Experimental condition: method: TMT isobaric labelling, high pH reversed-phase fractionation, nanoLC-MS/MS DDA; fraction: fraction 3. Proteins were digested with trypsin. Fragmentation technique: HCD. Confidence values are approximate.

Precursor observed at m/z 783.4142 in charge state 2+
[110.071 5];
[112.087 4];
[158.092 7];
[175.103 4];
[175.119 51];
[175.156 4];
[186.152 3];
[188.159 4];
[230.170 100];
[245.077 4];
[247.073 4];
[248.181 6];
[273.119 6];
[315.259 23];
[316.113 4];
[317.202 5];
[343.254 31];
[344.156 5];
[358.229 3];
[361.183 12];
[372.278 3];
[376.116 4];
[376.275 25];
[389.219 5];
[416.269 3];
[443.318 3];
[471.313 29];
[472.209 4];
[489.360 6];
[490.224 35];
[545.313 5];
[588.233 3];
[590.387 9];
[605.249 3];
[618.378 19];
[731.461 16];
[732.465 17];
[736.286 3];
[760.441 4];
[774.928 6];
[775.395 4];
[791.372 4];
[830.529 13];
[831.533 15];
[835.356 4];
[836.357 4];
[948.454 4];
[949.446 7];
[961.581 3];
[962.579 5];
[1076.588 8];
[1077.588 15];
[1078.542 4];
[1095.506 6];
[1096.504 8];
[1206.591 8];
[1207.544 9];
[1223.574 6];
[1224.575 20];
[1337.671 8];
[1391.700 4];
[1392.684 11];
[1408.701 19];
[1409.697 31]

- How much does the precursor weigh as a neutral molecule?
  Neutral mass = 2 × (m/z − 1.00728) = 1564.814 Da.

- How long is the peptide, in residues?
  11 residues long.

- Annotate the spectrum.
  175.119  y1
361.183  y3
490.224  y4
605.249  y5
736.286  y6
835.356  y7
948.454  y8
1095.506  y9
1223.574  y10
343.254  b1
471.313  b2
618.378  b3
731.461  b4
830.529  b5
961.581  b6
1076.588  b7
1391.700  b10
158.092  y1-NH3
273.119  y2-NH3
344.156  y3-NH3
472.209  y4-H2O
588.233  y5-NH3
315.259  a1
443.318  a2
590.387  a3
245.077  int DE
247.073  int MD
316.113  int DEA
376.116  int MDE
389.219  int QFL
112.087  imm R-NH3
230.170  cleaved tag
1096.504  y9 M+1

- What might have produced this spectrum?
  (+229.16)-IQFLVMDEADR (0.99)

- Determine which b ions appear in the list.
  b1, b2, b3, b4, b5, b6, b7 and b10.

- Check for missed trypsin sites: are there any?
  There are none.

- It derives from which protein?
  Probable ATP-dependent RNA helicase DDX49 (Ddx49, Q4FZF3, Mus musculus), residues 146 to 156.

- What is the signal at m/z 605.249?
  The signal at m/z 605.249 corresponds to y5, namely the last 5 residues (DEADR), charge 1+.